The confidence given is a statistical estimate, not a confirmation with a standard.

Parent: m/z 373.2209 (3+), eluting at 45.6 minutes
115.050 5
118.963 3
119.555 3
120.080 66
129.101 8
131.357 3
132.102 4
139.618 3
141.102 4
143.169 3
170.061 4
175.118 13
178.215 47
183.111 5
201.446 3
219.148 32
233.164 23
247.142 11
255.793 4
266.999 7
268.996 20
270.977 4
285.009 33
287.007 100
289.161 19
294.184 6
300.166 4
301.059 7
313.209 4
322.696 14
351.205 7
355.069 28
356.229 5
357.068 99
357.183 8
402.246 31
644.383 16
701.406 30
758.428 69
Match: VFIGGK[GG]INR
Estimated confidence: 99%
PTMs: a diglycine remnant of ubiquitin on K6
Chemical formula: C50H84N16O13
Matched intensity: 43%
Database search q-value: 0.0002
Organism: Homo sapiens
Ion assignments: internal GG 115.05 | imm F 120.08 | y1 175.12 | a2 219.15 | b2 247.14 | y2 289.16 | internal GK[GG] 300.17 | y4 2+ 322.70 | y5 2+ 351.21 | internal K[GG]I 356.23 | y3 402.25 | y4 644.38 | y5 701.41 | y6 758.43

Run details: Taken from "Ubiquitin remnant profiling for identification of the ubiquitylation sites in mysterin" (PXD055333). Species of origin: Homo sapiens. HEK293T lysates trypsin-digested; K-ε-GG ubiquitin remnant peptides enriched (PTMScan kit); EASY-nLC 1200 C18 120-min gradient; Orbitrap Fusion Lumos DDA, HCD 30%. Sample conditions: strain: HEK293T; material: cells; genotype: mysterin ATPase mutant (K2426A/K2775A) overexpression; extract: K-ε-GG ubiquitin remnant peptide enrichment. The proteins underwent trypsin digestion. MS/MS on Orbitrap Fusion Lumos, fragmentation by HCD.